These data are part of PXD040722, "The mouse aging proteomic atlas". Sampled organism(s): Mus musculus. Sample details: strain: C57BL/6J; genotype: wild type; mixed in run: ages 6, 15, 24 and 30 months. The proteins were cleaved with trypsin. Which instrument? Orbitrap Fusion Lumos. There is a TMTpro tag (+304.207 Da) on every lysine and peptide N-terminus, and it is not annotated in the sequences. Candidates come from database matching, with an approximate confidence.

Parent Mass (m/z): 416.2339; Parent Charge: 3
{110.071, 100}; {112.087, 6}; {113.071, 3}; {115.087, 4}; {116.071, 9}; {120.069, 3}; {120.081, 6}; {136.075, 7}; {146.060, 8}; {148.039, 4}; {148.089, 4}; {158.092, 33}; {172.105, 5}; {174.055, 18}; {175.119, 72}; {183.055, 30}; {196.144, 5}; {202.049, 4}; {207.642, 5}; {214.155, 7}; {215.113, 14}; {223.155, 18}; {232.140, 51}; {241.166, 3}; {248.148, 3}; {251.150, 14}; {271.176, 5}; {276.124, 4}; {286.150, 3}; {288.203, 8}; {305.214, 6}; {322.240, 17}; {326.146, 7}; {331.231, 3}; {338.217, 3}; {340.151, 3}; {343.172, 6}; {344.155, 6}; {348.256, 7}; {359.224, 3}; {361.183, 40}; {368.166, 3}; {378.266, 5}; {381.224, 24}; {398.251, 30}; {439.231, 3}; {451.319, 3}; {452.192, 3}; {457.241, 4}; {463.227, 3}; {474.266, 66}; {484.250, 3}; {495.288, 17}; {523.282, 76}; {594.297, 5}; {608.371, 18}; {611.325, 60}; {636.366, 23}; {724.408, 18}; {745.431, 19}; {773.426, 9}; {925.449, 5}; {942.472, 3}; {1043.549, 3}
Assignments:
H immonium	110.071
R-NH3 immonium	112.087
y1-NH3	158.092
y1	175.119
y2-NH3	215.113
IH-CO internal	223.155
y2	232.140
IH internal	251.150
tag ion	305.214
y3-H2O	343.172
y3-NH3	344.155
y3	361.183
y4-NH3	457.241
y4	474.266
a1	495.288
b1	523.282
y5-NH3	594.297
a2	608.371
y5	611.325
b2	636.366
y6	724.408
a3	745.431
b3	773.426
Suggested sequence: W[Dioxidation]IHIEGR
ID confidence: 0.90
PTMs: dioxidation on W1
Formula: C50[13C]7H88N14[15N]2O15
Calculated mass: 1245.6791 Da
Error: +0.6 ppm
Matched intensity: 71%
Backbone bonds with an ion: 6 of 6
Protein: Ketohexokinase (Khk, P97328)
Species: Mus musculus
Measured neutral mass: 1245.680 Da
Order not fixed by the main ion series: none